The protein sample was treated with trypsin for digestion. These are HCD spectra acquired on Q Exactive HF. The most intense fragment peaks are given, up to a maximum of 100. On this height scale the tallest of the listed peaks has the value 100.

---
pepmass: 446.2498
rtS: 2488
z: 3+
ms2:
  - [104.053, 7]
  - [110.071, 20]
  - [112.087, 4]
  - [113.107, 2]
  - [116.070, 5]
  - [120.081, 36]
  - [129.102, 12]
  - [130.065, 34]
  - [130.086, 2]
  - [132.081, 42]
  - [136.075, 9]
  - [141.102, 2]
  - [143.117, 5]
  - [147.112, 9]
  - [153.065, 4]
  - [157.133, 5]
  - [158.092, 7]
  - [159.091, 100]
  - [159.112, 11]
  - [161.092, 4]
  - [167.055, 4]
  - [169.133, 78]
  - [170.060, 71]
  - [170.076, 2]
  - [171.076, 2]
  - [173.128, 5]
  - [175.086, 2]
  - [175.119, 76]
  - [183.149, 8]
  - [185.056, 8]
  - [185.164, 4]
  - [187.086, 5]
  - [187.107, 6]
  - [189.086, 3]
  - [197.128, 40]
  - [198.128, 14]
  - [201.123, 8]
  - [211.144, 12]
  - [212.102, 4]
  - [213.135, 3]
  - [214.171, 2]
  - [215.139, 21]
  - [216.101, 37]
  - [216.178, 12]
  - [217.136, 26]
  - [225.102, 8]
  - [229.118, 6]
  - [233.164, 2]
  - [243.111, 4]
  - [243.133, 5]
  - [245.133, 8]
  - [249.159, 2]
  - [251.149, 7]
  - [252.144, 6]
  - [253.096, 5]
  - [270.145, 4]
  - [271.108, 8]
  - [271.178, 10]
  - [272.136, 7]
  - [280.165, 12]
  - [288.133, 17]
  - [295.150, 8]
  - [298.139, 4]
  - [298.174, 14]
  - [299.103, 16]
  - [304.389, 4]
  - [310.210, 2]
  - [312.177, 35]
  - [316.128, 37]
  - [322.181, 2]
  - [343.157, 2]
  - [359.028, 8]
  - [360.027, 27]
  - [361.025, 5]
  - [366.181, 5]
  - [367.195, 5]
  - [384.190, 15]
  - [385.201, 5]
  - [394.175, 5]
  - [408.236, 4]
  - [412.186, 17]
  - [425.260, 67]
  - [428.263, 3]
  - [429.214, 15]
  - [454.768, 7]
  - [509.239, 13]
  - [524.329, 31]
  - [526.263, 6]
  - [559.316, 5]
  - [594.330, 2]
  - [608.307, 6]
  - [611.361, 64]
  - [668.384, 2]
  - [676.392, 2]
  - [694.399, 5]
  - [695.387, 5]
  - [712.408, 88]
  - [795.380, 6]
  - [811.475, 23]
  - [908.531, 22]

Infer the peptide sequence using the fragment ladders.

The precursor m/z of 446.2498 at charge 3+ translates to a neutral mass of 1335.728 Da.

Start at 19.018 (water plus a proton) and follow the y series from the C-terminus:
y1 175.119: +156.101 = R
y2 312.177: +137.058 = H
y3 425.260: +113.083 = L/I
y4 524.329: +99.069 = V
y5 611.361: +87.032 = S
y6 712.408: +101.047 = T
y7 811.475: +99.067 = V
y8 908.531: +97.056 = P
Remaining mass between the last y ion and MH+: 428.20 = unidentified residues

b ladder as read from the N-terminus, with a proton (1.007) as the base:
b2 316.128: +315.121 = maybe E + W; order not shown
b3 429.214: +113.086 = L/I
b4 526.263: +97.049 = P

So far the sequence reads [gap 315.121]LPVTSVLHR, with masses in place of the unread parts. Mass does not tell L from I, so L stands for either.

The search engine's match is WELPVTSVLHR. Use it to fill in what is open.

Gap 315.121 -> WE (315.122)
Its calculated mass is 1335.730 Da, and the precursor gives 1335.728.

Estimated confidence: firm, 99%
Annotation: 175.119 is y1 | 312.177 is y2 | 425.260 is y3 | 213.135 is y3 2+ | 524.329 is y4 | 611.361 is y5 | 712.408 is y6 | 811.475 is y7 | 908.531 is y8 | 454.768 is y8 2+ | 316.128 is b2 | 429.214 is b3 | 526.263 is b4 | 158.092 is y1-NH3 | 295.150 is y2-NH3 | 408.236 is y3-NH3 | 594.330 is y5-NH3 | 694.399 is y6-H2O | 695.387 is y6-NH3 | 288.133 is a2 | 159.112 is int(SV-CO) | 161.092 is int(TS-CO) | 169.133 is int(PV-CO) | 171.076 is int(TS-H2O) | 173.128 is int(VT-CO) | 183.149 is int(LP-CO) | 187.107 is int(SV) | 189.086 is int(TS) | 197.128 is int(PV) | 201.123 is int(VT) | 211.144 is int(LP) | 215.139 is int(EL-CO) | 243.133 is int(EL) | 251.149 is int(LH) | 280.165 is int(PVT-H2O) | 298.174 is int(PVT) | 310.210 is int(LPV) | 110.071 is H immonium | 112.087 is R-NH3 immonium | 159.091 is W immonium